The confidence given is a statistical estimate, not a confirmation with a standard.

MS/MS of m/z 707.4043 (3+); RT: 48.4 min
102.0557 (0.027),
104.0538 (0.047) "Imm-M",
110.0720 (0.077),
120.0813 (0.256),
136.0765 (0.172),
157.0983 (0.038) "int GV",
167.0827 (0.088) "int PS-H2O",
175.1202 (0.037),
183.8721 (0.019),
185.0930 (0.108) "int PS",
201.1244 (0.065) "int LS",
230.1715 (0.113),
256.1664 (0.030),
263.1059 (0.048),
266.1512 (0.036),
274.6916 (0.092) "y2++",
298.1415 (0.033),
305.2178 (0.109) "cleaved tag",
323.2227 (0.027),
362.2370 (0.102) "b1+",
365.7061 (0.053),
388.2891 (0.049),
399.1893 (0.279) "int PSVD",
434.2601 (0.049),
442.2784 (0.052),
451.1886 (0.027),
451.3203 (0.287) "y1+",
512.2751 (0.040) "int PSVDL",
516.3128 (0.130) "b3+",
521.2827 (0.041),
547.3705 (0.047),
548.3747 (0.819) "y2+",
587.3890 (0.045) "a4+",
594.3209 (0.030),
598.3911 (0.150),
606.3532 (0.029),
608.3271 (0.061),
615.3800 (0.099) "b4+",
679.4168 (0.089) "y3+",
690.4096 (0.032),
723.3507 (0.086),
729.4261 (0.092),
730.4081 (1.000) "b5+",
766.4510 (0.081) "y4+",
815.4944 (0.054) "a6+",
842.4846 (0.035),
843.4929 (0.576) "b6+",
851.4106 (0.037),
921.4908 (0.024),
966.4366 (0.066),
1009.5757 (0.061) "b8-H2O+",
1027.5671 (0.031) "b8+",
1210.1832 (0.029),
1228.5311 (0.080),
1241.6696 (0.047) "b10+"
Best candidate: (+304.21)-GPGVDLPSVDLSMPK(+304.21) - high
Cleavages seen: 11 of 14 | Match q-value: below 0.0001 | Measured neutral mass: 2119.191 Da | Residues whose order the peaks leave open: P2-G3, P7-S8, V9-D10

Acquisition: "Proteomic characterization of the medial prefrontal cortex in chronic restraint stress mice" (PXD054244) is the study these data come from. Sample origin: Mus musculus. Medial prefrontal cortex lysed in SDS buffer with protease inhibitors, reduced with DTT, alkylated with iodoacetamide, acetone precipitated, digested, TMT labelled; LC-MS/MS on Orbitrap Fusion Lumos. The digestion used trypsin. Mass spectrometer: Orbitrap Fusion Lumos.